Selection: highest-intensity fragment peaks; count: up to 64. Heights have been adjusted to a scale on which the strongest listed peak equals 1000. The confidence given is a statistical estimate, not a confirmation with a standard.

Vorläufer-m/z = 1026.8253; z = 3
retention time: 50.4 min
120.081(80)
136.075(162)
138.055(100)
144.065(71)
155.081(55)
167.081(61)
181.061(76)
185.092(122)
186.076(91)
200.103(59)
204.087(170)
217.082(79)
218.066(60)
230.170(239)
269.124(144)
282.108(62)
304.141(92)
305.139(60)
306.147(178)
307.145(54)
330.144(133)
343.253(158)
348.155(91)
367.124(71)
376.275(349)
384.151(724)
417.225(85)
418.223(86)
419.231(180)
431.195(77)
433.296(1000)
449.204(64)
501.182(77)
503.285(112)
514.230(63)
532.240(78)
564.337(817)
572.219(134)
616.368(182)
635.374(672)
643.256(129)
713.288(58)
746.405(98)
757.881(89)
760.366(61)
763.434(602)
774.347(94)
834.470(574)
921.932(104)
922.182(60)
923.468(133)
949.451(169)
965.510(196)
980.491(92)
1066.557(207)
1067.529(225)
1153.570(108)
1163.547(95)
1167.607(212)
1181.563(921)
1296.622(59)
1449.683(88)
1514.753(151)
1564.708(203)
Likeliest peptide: (+229.16)-IC(+57.02)IFC(+57.02)GSNPGNDPSYTTMAQAMGK(+229.16)
Confidence: 99%
Modifications: a TMT 6/10/11-plex tag on the N-terminus, carbamidomethylation on C2, carbamidomethylation on C5 and a TMT 6/10/11-plex tag on K24 | Elemental formula: C125[13C]8H210N32[15N]2O41S4 | Calculated monoisotopic mass: 3077.4485 Da | Share of listed intensity explained: 79% | Backbone bonds with an ion: 18 of 23 | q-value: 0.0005 | Protein: Cytokinin riboside 5'-monophosphate phosphoribohydrolase (DQK91_21120, A0A6P1ZAV2) | Organism: Oceanidesulfovibrio marinus | Precursor neutral mass: 3077.454 Da
Peak annotations: imm. F (120.08), imm. Y (136.08), internal-PG (155.08), internal-PS-H2O (167.08), internal-PS (185.09), internal-AQ (200.10), tag ion (230.17), internal-NPG (269.12), internal-PSY-H2O (330.14), b1+ (343.25), internal-PSY (348.16), y1+ (376.28), internal-PGND (384.15), y2+ (433.30), internal-PSYT (449.20), b2+ (503.29), y3+ (564.34), b3+ (616.37), y4+ (635.37), y5-NH3+ (746.41), y12++ (757.88), b4+ (763.43), y6+ (834.47), b5+ (923.47), y16++ (949.45), y7+ (965.51), b6+ (980.49), y8+ (1066.56), b7+ (1067.53), a8+ (1153.57), b8-H2O+ (1163.55), y9+ (1167.61), b8+ (1181.56), b11+ (1449.68), y12+ (1514.75), b12+ (1564.71)

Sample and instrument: In terms of species, the sample is from Oceanidesulfovibrio marinus. Experimental condition: run type: fraction series; strain: CS1; material: cells. Proteolysis was carried out with trypsin. Recorded with HCD fragmentation (instrument: Q Exactive Plus).